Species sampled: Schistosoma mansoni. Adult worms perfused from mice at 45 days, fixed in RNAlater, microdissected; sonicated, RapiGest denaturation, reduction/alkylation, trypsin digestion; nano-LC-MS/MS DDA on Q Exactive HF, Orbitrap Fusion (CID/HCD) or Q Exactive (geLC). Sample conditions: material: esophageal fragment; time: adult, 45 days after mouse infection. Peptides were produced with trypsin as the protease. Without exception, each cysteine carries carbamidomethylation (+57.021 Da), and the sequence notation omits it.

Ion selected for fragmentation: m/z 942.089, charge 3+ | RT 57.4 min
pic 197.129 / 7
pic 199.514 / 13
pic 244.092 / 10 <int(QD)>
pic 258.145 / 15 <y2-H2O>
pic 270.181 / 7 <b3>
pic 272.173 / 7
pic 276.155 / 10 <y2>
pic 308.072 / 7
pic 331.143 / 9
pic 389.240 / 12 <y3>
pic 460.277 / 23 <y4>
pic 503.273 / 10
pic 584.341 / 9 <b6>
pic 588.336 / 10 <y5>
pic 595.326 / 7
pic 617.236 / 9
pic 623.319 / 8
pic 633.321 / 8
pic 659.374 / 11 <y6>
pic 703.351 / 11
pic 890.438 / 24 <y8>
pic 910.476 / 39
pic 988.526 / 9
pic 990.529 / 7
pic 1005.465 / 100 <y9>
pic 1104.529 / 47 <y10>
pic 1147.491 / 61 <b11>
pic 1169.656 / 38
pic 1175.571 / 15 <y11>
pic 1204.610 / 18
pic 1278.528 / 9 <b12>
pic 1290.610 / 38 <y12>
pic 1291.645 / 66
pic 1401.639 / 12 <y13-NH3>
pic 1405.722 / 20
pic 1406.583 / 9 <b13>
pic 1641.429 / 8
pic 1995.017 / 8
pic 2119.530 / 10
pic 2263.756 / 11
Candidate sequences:
- AVVKN(+0.98)ADMSDDMQQDAVDCAAQALEK | fairly confident
Chemical formula: C113H186N32O46S3
Explained intensity: 56%
Bond coverage: 15 of 25
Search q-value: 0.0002
Residues the ladder does not order: A1-V3, K4-A6, D7-D11, C19-A20, E25-K26